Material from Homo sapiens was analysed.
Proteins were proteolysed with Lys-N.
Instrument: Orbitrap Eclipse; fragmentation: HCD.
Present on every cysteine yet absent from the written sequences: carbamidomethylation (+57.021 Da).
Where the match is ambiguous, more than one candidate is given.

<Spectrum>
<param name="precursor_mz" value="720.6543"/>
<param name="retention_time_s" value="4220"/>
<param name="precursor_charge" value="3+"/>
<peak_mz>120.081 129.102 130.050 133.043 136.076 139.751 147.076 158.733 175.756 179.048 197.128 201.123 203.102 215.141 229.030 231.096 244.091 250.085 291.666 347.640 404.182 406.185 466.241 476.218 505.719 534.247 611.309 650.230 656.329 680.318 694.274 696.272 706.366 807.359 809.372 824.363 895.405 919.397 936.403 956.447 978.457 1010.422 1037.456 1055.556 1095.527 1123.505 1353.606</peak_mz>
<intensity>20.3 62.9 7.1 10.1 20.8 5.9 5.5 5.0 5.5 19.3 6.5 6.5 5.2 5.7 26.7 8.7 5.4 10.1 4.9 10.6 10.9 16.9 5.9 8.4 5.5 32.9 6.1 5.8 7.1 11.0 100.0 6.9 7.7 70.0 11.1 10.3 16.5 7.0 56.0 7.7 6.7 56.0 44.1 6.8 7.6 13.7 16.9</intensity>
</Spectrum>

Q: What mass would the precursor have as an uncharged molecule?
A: 2158.941 Da = 3 × (m/z − 1.00728).

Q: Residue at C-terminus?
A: Cysteine, i.e. C.

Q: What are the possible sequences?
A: KMTN[Deamidated]GFSGADLTEICQRAC
Assignment confidence: 0.95

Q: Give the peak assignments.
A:
| m/z | ion |
|---|---|
| 120.081 | F immonium |
| 133.043 | C(cam) immonium |
| 179.048 | y1 |
| 197.128 | LT-H2O internal |
| 203.102 | TE-CO internal |
| 215.141 | LT internal |
| 231.096 | TE internal |
| 244.091 | GAD internal |
| 250.085 | y2 |
| 347.640 | y5²⁺ |
| 404.182 | y6²⁺ |
| 406.185 | y3 |
| 476.218 | b4 |
| 505.719 | b10²⁺ |
| 534.247 | y4 |
| 680.318 | b6 |
| 694.274 | y5 |
| 807.359 | y6 |
| 824.363 | b8 |
| 895.405 | b9 |
| 936.403 | y7 |
| 1010.422 | b10 |
| 1037.456 | y8 |
| 1123.505 | b11 |
| 1353.606 | b13 |

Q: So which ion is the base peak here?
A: m/z 694.274 is assigned as y5, that is, the last 5 residues (CQRAC), charge 1+.